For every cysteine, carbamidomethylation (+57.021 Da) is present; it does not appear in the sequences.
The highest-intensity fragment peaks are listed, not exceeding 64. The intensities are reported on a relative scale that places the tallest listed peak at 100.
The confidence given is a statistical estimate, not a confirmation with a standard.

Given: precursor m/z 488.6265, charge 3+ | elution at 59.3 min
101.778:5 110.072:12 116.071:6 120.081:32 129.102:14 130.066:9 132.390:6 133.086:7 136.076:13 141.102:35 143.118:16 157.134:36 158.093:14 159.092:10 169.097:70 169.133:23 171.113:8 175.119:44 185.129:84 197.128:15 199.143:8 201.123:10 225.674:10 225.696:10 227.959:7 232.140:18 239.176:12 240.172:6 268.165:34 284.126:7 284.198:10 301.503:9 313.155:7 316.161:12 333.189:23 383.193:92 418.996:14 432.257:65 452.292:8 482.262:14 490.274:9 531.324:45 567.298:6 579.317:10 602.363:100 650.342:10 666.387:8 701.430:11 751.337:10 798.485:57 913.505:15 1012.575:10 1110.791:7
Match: LAVPAVDPVAVVTGR 0.99
PTMs: none | Chemical formula: C66H114N18O19 | Calculated monoisotopic mass: 1462.8508 Da | Explained intensity: 78% | Bond coverage: 12 of 14 | Observed mass: 1462.858 Da | Residues whose order the peaks leave open: L1-A2, P4-A5
Peak assignments:
141.102	internal-PA-CO
143.118	internal-AV-CO
157.134	a2
158.093	y1-NH3
169.097	internal-PA
169.133	internal-VP-CO
171.113	internal-AV
175.119	y1
185.129	b2
197.128	internal-VP
199.143	internal-VV
201.123	internal-VT
232.140	y2
268.165	internal-AVP
284.198	b3
316.161	y3-NH3
333.189	y3
383.193	internal-PAVD
432.257	y4
452.292	b5
531.324	y5
579.317	internal-PAVDPV
602.363	y6
666.387	b7
701.430	y7
798.485	y8
913.505	y9
1012.575	y10

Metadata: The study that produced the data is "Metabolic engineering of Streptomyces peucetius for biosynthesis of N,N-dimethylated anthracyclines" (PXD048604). The sample analysed here came from Streptomyces peucetius subsp. caesius. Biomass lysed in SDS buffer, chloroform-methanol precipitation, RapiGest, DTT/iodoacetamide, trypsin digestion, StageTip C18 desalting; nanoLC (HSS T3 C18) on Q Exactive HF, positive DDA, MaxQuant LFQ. The enzyme used for digestion was trypsin. Acquisition details: instrument Q Exactive HF, fragmentation HCD.